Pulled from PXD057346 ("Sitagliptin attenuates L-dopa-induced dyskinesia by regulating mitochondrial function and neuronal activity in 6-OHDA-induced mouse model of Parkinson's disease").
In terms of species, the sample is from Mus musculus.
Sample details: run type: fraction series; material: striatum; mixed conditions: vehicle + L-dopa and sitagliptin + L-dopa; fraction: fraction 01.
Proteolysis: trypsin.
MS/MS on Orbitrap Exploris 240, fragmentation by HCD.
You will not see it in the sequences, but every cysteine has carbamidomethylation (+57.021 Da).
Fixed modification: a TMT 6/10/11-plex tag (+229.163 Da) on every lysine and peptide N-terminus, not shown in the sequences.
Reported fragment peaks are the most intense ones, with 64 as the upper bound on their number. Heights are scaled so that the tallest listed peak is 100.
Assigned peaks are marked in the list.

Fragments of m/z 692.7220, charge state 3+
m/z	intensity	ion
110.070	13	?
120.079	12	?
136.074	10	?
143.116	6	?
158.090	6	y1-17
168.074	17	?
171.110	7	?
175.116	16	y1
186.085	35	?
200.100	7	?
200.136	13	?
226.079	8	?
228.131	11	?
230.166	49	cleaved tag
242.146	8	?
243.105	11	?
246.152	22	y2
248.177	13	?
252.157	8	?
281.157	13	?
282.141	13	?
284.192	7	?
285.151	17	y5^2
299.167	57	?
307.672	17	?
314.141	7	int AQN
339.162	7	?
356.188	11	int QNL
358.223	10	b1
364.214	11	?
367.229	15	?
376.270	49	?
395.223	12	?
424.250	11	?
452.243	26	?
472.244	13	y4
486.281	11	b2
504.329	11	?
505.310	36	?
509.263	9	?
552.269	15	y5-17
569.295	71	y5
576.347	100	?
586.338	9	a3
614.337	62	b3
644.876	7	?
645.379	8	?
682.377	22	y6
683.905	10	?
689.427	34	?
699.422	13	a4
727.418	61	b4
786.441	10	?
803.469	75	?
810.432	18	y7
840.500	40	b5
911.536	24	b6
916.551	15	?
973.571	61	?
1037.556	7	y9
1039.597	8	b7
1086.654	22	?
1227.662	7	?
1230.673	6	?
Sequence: QQQLLAQNLQLPPEAR
Confidence: confident, 99%
Mass error: -12.0 ppm | Intensity explained: 38% | Backbone bonds with an ion: 13 of 15 | Taxon: Mus musculus | Stretches of unproven order: N8-L9, P13-E14